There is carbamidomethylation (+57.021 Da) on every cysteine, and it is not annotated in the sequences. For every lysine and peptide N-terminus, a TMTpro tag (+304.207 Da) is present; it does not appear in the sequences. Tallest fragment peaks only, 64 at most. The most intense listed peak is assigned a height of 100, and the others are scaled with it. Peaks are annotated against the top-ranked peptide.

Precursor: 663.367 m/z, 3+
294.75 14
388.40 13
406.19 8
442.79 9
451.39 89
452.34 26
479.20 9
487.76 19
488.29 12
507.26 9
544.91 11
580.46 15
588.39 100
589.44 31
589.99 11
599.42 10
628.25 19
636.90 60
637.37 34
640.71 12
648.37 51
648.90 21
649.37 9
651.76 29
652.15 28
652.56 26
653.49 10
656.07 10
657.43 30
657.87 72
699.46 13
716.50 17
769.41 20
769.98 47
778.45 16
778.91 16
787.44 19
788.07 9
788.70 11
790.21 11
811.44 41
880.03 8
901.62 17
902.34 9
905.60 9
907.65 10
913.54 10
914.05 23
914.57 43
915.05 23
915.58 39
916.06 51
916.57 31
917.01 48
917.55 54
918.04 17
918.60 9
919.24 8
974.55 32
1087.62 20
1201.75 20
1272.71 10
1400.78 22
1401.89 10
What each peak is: y2 2+ 294.75 | y1 451.39 | y1 isotope 452.34 | b5 2+ 487.76 | y2 588.39 | b8 2+ 636.90 | b3 648.37 | prec-H2O 3+ 657.43 | y3-NH3 699.46 | y3 716.50 | b10 2+ or y4-H2O 769.41 | y4 787.44 | b4 811.44 | y5 901.62 | b5 974.55 | b6 1087.62 | b7 1201.75 | b8 1272.71 | b9 1400.78 | b9 isotope 1401.89
Peptide: SQQYYLNAQHK, 99%
PTMs: only the fixed ones
Chemical formula: C77[13C]14H140N20[15N]4O25
Calculated mass: 1987.0773 Da
Matched intensity: 41%
Bond coverage: 8 of 10
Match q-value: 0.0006
Measured neutral mass: 1987.079 Da
Order taken from the database: S1-Q3

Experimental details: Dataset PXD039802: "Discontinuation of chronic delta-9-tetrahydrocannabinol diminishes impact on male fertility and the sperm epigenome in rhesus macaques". This sample is of Macaca mulatta origin. The sample: run type: fraction series; material: seminal fluid; mixed conditions: pre-THC, moderate THC, heavy THC and post-discontinuation samples plus pooled reference. Digested with trypsin. Measured on Orbitrap Fusion. MS2 resolution: low (0.5 m/z tolerance).